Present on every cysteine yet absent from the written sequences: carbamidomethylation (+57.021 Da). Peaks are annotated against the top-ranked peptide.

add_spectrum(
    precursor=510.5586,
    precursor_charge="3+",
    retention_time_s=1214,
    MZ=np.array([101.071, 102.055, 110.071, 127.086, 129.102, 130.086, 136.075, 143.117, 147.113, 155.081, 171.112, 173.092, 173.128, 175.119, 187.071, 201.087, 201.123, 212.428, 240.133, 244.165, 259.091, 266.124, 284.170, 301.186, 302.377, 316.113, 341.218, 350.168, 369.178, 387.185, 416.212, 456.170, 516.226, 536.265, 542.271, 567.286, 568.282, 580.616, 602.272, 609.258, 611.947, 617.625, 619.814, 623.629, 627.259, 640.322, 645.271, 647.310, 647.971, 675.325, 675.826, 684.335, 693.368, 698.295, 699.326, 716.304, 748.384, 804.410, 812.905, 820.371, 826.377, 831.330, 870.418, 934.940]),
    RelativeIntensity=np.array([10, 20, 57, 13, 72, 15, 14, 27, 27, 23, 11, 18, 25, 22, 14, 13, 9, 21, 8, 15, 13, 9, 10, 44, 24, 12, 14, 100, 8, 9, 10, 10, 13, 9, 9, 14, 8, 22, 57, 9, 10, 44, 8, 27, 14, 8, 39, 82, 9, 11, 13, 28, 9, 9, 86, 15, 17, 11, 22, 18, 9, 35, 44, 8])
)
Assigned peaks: 102.055 (imm E) | 129.102 (y1-H2O) | 130.086 (y1-NH3) | 147.113 (y1) | 240.133 (b2-H2O) | 244.165 (y2) | 301.186 (y3) | 316.113 (int EAD) | 350.168 (y7++) | 369.178 (b3-H2O) | 387.185 (b3) | 416.212 (y4) | 456.170 (int PGEDG) | 516.226 (b4) | 602.272 (y6) | 627.259 (b5-H2O) | 645.271 (b5) | 698.295 (b6-H2O) | 699.326 (y7) | 716.304 (b6) | 831.330 (b7)
Rank 1: KEEEEADPGEDGPK (near certain)
Formula: C62H96N16O29
Theoretical neutral mass: 1528.6529 Da
Share of listed intensity explained: 44%
Cleavages seen: 10 of 13
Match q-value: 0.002
Precursor neutral mass: 1528.654 Da
Order taken from the database: K1-E3, G9-E10

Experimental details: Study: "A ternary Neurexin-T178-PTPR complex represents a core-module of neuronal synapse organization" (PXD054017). Species listed for the study: Mus musculus and Rattus norvegicus. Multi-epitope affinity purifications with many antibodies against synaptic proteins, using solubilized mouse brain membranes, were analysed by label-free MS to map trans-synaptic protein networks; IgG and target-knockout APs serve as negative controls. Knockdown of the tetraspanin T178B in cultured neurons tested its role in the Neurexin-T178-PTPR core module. The enzyme used for digestion was trypsin. Fragmentation by HCD.